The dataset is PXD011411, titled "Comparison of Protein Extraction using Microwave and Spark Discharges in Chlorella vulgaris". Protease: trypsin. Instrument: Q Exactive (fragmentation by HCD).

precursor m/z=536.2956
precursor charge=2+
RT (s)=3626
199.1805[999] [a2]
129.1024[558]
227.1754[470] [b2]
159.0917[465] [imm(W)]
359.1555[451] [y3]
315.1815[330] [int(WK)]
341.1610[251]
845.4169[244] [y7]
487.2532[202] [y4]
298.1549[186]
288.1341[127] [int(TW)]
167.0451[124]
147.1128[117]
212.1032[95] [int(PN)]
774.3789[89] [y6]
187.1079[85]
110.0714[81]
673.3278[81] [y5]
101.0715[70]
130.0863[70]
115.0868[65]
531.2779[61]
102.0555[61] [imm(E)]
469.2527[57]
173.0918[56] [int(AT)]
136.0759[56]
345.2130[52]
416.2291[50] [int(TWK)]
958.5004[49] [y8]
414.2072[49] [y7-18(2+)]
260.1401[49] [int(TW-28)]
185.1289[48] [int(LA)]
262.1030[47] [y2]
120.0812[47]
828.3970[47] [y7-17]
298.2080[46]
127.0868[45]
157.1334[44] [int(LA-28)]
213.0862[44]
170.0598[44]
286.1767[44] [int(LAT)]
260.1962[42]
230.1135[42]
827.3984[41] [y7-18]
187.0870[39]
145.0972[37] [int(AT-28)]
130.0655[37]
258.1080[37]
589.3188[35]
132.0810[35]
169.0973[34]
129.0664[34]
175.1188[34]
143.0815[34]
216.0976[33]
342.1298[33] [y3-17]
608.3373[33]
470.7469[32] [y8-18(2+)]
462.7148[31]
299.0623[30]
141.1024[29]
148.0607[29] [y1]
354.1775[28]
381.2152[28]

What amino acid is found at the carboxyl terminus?
Glutamate, E.

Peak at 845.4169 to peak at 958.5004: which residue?
The match is leucine or isoleucine (L/I): gap 113.0835, residue mass 113.0841.

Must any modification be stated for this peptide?
No, there is none to report.

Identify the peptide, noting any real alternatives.
ILATWKPNE
Probability: 0.99